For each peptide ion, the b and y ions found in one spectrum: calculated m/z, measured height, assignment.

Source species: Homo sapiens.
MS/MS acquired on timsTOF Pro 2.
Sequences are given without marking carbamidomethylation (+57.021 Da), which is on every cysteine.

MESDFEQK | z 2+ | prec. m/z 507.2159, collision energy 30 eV
261.09;279 b2
275.17;698 y2
404.21;674 y3
463.15;256 b4
551.28;570 y4
610.22;430 b5
666.31;128 y5
739.26;128 b6
753.34;1000 y6
882.38;558 y7

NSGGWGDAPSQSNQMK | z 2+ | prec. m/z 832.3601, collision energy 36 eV
259.10;889 b3
278.15;204 y2
316.13;593 b4
502.20;741 b5
520.25;963 y4
559.23;204 b6
607.29;519 y5
674.25;519 b7
735.35;685 y6
745.29;1000 b8
822.38;185 y7
919.43;500 y8
990.47;204 y9
1105.49;389 y10
1162.52;796 y11
1258.51;481 b13

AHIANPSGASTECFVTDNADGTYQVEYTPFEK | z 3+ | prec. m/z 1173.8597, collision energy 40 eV
322.19;288 b3
393.22;162 b4
507.27;587 b5
520.28;737 y4
570.78;1000 y9++
621.32;700 y5
648.79;750 b13++
691.35;587 b7
722.32;363 b14++
771.85;562 b15++
788.86;612 y13++
819.41;350 b9
822.38;587 b16++
879.89;125 b17++
881.40;275 y15++
913.43;438 y7
936.91;525 b18++
938.92;350 y16++
972.43;675 b19++
989.44;550 y17++
1012.50;125 y8
1029.94;488 b20++
1140.56;137 y9
1192.52;538 y20++
1296.56;462 b13
1304.07;612 b25++
1351.08;600 y23++
1461.69;325 y12

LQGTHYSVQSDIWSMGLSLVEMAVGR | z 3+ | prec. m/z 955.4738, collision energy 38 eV
331.21;682 y3
402.25;303 y4
533.29;379 y5
608.78;667 b11++
662.33;470 y6
665.33;636 b12++
761.40;348 y7
768.39;364 y14++
801.88;742 b14++
874.48;1000 y8
895.91;182 b16++
952.45;151 b17++
961.51;909 y9
1052.51;303 b19++
1102.05;773 b20++
1131.62;318 y11
1329.64;379 b12

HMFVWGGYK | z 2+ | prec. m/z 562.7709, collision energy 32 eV
269.11;531 b2
310.18;979 y2
367.20;1000 y3
416.18;673 b3
424.22;816 y4
515.24;510 b4
610.30;735 y5
709.37;551 y6
758.34;877 b6
815.37;469 b7
856.44;510 y7
987.48;510 y8

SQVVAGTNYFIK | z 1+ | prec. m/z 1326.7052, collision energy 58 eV
216.10;580 b2
260.20;110 y2
315.17;560 b3
407.27;280 y3
414.23;100 b4
485.27;250 b5
542.29;450 b6
570.33;430 y4
643.34;320 b7
684.37;700 y5
757.38;250 b8
785.42;120 y6
842.44;1000 y7
913.48;350 y8
920.45;590 b9
1012.55;270 y9
1067.52;420 b10
1111.61;200 y10
1180.60;420 b11

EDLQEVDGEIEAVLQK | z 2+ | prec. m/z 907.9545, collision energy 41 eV
245.08;381 b2
275.17;198 y2
358.16;357 b3
388.26;738 y3
486.22;825 b4
487.32;659 y4
558.36;198 y5
615.26;730 b5
687.40;421 y6
714.33;175 b6
800.49;365 y7
829.36;508 b7
886.38;87 b8
929.53;175 y8
986.55;532 y9
1015.42;79 b9
1101.58;1000 y10
1128.51;476 b10
1200.65;222 y11
1257.55;278 b11
1328.59;79 b12
1329.69;190 y12

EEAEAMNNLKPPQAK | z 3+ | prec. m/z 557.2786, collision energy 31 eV
259.09;149 b2
334.71;209 y6++
443.26;318 y4
459.17;76 b4
505.29;189 y9++
540.31;1000 y5
570.81;149 y10++
606.33;397 y11++
614.29;76 b11++
661.25;43 b6
668.41;132 y6
670.85;275 y12++
706.37;169 y13++
781.49;40 y7
889.34;119 b8
895.54;76 y8
1009.58;195 y9

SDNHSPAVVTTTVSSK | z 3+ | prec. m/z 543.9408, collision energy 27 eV
404.68;350 b8++
420.25;292 y4
454.22;394 b9++
521.29;263 y5
541.20;307 b5
622.34;431 y6
638.25;153 b6
655.32;431 b13++
709.29;372 b7
723.39;1000 y7
808.36;445 b8
822.46;358 y8
907.43;102 b9
921.53;73 y9
1008.47;153 b10

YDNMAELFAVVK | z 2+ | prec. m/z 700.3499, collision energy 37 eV
246.18;373 y2
279.10;291 b2
345.25;1000 y3
393.14;858 b3
416.29;179 y4
524.18;172 b4
563.36;784 y5
595.22;194 b5
676.44;388 y6
724.26;172 b6
805.48;351 y7
837.34;224 b7
876.52;261 y8
1007.56;246 y9
1121.60;246 y10

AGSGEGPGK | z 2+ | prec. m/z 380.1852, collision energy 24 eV
301.19;819 y3
358.21;649 y4
459.18;553 b6
487.25;458 y5
544.27;1000 y6
631.30;776 y7
688.33;894 y8

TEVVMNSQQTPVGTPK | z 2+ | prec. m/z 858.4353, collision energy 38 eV
231.10;717 b2
244.17;1000 y2
330.17;500 b3
402.23;983 y4
429.23;800 b4
598.36;767 y6
674.32;883 b6
699.40;483 y7
761.35;183 b7
827.46;167 y8

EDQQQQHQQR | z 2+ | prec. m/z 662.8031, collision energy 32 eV
303.18;663 y2
373.14;387 b3
431.24;750 y3
501.19;562 b4
568.30;962 y4
629.25;288 b5
696.35;1000 y5
757.31;600 b6
824.41;450 y6
894.37;288 b7
952.47;413 y7
1080.53;312 y8
1150.49;275 b9

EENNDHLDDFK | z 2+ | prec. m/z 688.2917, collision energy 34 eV
409.21;192 y3
487.18;577 b4
524.24;212 y4
637.32;1000 y5
967.38;250 b8
1003.45;577 y8
1082.40;385 b9
1117.49;827 y9